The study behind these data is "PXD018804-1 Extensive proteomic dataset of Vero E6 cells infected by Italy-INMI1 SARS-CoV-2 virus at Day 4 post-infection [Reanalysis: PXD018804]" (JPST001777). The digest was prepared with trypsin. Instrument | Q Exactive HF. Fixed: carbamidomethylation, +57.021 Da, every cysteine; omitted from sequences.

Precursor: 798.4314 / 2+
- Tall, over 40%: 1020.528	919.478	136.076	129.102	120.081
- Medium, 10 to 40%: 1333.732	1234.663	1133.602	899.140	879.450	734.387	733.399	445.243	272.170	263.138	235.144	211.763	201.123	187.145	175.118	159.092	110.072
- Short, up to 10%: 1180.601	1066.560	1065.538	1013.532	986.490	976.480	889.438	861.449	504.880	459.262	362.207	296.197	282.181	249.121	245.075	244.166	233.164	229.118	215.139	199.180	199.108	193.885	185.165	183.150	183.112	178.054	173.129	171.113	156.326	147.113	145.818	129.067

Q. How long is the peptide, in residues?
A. Residues: 14.

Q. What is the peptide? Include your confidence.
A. YVVTITWGGYAIPR - very strong

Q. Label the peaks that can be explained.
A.
- 175.118: y1+ +R
- 272.170: y2+ +P
- 733.399: y7+
- 919.478: y8+ +W
- 1020.528: y9+ +T
- 1133.602: y10+ +I
- 1234.663: y11+ +T
- 1333.732: y12+ +V
- 263.138: b2+ +YV
- 362.207: b3+ +V
- 445.243: b4-H2O+
- 235.144: a2+
- 173.129: int VT-CO
- 183.112: int VT-H2O
- 187.145: int TI-CO
- 201.123: int VT
- 215.139: int TI
- 282.181: int AIP
- 136.076: immonium Y
- 159.092: immonium W

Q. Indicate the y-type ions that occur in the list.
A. y1, y2, y7, y8, y9, y10, y11 and y12.